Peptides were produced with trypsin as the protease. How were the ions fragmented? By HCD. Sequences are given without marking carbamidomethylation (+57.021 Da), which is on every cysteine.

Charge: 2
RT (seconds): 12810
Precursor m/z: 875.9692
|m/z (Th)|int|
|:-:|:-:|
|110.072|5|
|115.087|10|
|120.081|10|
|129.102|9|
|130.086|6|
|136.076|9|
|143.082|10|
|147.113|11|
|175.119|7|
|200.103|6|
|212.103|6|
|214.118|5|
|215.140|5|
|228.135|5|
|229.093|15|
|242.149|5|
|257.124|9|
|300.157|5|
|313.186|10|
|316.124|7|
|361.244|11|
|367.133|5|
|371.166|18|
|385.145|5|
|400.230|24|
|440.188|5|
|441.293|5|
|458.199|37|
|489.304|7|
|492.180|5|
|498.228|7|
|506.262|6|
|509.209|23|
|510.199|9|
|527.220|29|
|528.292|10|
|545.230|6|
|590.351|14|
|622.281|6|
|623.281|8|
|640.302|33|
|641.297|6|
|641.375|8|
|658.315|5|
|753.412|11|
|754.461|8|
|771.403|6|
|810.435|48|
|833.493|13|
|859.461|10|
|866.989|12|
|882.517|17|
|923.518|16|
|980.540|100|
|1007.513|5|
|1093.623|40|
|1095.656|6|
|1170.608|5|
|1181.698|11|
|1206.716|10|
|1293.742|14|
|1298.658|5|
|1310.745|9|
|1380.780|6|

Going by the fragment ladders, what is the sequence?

Charge 2+ and m/z 875.9692 put the neutral mass of the precursor at 1749.924 Da.

y ladder as read from the C-terminus, with water plus a proton (19.018) as the base:
y1 147.113: +128.095 = K
y3 361.244: +214.131 = a gap, perhaps L/I + T
y4 489.304: +128.060 = Q
y5 590.351: +101.047 = T
y6 753.412: +163.061 = Y
y7 810.435: +57.023 = G
y8 923.518: +113.083 = L/I
y9 980.540: +57.022 = G
y10 1093.623: +113.083 = L/I
y11 1206.716: +113.093 = L/I
y12 1293.742: +87.026 = S
y13 1380.780: +87.038 = S
From the last y ion to the whole peptide (MH+): 370.15 = an unassigned stretch

b series, N-terminal end first, starting from the mass of a proton (1.007):
b ion 143.082: +142.075 = a gap consistent with A + A
b ion 257.124: +114.042 = N
b ion 371.166: +114.042 = N
b ion 458.199: +87.033 = S
b ion 545.230: +87.031 = S
b ion 658.315: +113.085 = L/I
b ion 771.403: +113.088 = L/I

Result: {142.075}NNSSLLGLGYTQ{214.131}K, incomplete where a mass is shown. Any L could be I.

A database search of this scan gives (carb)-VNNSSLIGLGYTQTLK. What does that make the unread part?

Gap 142.075 -> (carb)-V (142.074)
Gap 214.131 -> TL (214.132)
The peptide's calculated mass is 1749.926 Da.

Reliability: near certain, 99%
Ion assignments: y9 at 980.54 | y7 at 810.44 | y10 at 1093.62 | b4 at 458.20 | b6-H2O at 640.30 | b5-H2O at 527.22 | b3 at 371.17 | y8 at 923.52 | int NN at 229.09 | y12 at 1293.74 | y5 at 590.35 | y1 at 147.11 | y6 at 753.41 | y3 at 361.24 | a1 at 115.09 | y11 at 1206.72 | b1 at 143.08 | y1-H2O at 129.10 | imm Y at 136.08 | b2 at 257.12 | int NNS at 316.12 | y4 at 489.30 | b7 at 771.40 | y1-NH3 at 130.09 | b5 at 545.23 | y13 at 1380.78 | b4-H2O at 440.19 | int TL at 215.14 | b6 at 658.32 | int GLG at 228.14